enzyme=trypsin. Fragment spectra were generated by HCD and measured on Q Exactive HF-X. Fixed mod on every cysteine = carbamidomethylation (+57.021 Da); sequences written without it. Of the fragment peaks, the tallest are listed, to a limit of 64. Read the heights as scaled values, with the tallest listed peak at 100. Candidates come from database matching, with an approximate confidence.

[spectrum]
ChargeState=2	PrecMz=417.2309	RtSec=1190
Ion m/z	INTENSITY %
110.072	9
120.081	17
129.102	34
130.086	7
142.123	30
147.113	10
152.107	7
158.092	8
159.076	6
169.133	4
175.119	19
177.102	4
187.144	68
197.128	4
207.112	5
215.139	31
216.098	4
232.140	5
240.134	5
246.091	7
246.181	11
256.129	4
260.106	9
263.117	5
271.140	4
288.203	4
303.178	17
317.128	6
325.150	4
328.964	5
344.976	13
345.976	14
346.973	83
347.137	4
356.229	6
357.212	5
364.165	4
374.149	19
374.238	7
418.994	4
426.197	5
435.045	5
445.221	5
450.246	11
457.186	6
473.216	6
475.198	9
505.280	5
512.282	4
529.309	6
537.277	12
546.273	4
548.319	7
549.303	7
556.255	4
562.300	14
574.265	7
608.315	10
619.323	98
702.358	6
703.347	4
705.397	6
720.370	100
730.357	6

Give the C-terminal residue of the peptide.
Lysine (K)

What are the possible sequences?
{"ITGGMQVK": "confident"}

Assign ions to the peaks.
147.113: y1, 246.181: y2, 374.238: y3, 505.280: y4, 562.300: y5, 619.323: y6, 720.370: y7, 215.139: b2, 129.102: y1-H2O, 130.086: y1-NH3, 356.229: y3-H2O, 357.212: y3-NH3, 702.358: y7-H2O, 703.347: y7-NH3, 197.128: b2-H2O, 187.144: a2, 159.076: internal TG, 216.098: internal TGG, 246.091: internal GGM, 260.106: internal MQ, 317.128: internal GMQ, 347.137: internal TGGM, 374.149: internal GGMQ

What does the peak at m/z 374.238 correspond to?
The ion observed at m/z 374.238 is y3. It represents the last 3 residues (QVK), charge 1+.

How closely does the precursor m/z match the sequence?
The calculated m/z comes out at 417.2311, for an error of -0.5 ppm.

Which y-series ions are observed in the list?
y1, y2, y3, y4, y5, y6 and y7.

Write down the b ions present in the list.
b2.